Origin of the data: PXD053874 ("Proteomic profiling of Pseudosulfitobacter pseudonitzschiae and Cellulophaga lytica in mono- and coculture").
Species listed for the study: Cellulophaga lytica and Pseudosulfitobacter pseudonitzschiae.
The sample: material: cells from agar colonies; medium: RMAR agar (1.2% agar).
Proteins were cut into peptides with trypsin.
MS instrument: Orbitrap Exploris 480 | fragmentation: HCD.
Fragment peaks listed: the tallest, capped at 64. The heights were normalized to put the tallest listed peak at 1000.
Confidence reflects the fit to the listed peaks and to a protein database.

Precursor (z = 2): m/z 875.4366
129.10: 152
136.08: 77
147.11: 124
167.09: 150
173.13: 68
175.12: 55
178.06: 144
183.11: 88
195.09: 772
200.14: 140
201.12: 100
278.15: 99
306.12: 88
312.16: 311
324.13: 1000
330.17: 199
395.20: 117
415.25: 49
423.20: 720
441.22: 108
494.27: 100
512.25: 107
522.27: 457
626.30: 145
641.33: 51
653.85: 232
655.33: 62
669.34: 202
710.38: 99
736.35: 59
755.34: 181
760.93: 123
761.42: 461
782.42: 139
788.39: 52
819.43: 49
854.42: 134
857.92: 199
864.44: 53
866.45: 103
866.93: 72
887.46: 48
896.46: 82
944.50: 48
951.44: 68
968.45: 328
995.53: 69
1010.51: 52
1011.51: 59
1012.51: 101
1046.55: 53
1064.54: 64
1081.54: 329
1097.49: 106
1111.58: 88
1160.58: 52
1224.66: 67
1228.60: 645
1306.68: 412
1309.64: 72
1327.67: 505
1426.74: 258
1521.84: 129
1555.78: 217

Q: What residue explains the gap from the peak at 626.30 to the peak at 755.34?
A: Spacing 129.04 -> glutamate (E), residue mass 129.04.

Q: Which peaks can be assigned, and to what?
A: y(1) +K at 147.11; y(2) +M at 278.15; y(3) +Y at 441.22; y(4) +A at 512.25; y(5) +N at 626.30; y(6) +E at 755.34; y(8) +NV at 968.45; y(9) +L at 1081.54; y(10) +F at 1228.60; y(11) +V at 1327.67; y(12) +V at 1426.74; y(13) +E at 1555.78; b(2) +GH at 195.09; b(3) +E at 324.13; b(4) +V at 423.20; b(5) +V at 522.27; b(6) +F at 669.34; b(7) +L at 782.42; b(8) +N at 896.46; b(9) +V at 995.53; b(12)²⁺ +ENA at 655.33; y(1)-H2O at 129.10; b(3)-H2O at 306.12; a(2) at 167.09; a(4) at 395.20; a(5) at 494.27; parent-NH3²⁺ at 866.93; immonium Y at 136.08

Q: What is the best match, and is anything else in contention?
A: {"GHEVVFLNVENAYMK": "99%"}

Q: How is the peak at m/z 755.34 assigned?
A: m/z 755.34 is labelled y(6), which refers to the last 6 residues (ENAYMK), charge 1+.

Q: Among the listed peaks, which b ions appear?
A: b2, b3, b4, b5, b6, b7, b8, b9 and b12.

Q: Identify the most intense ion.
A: m/z 324.13 is identified as b(3), representing the first 3 residues (GHE), charge 1+.